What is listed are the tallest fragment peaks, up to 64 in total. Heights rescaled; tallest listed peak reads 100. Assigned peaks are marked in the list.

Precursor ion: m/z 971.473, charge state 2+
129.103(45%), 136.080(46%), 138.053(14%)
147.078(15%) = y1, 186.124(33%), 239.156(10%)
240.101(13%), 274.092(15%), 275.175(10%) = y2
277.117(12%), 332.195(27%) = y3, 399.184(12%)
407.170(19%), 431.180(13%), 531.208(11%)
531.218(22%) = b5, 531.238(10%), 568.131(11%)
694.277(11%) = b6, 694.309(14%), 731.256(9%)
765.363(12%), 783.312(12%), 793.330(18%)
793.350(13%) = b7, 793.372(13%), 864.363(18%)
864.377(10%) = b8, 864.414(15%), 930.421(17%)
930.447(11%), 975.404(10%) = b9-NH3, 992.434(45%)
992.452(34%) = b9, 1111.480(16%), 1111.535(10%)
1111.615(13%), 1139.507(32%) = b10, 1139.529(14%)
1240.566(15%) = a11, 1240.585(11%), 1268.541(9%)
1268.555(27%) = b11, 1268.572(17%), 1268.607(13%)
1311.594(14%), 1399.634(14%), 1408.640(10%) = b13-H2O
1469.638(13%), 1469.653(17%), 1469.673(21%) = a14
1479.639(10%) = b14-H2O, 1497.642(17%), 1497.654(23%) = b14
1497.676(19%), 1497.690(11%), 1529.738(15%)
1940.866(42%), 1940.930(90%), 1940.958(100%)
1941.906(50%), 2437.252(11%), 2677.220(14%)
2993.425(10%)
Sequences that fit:
1. DSGRDYVAQFEASALGKQ, 99%
Mods: none | Formula: C83H128N24O30 | Monoisotopic mass: 1940.9228 Da | Matched intensity: 23% | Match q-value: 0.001 | Protein match: Apolipoprotein A-I (APOA1, P15497) | Order not fixed by the main ion series: D1-D5, A12-A14

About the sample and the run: The biological material was derived from Homo sapiens. Sample details: run type: fraction series; strain: IHW09072; material: HLA-homozygous B lymphoblastoid cells; medium: RPMI with 15% fetal bovine serum and sodium pyruvate; extract: HLA-DQ-bound peptides (SPVL3 antibody affinity eluate); fraction: RP-HPLC fraction 23. The spectra come from peptides that were not subjected to protease digestion. Instrument = TripleTOF 5600.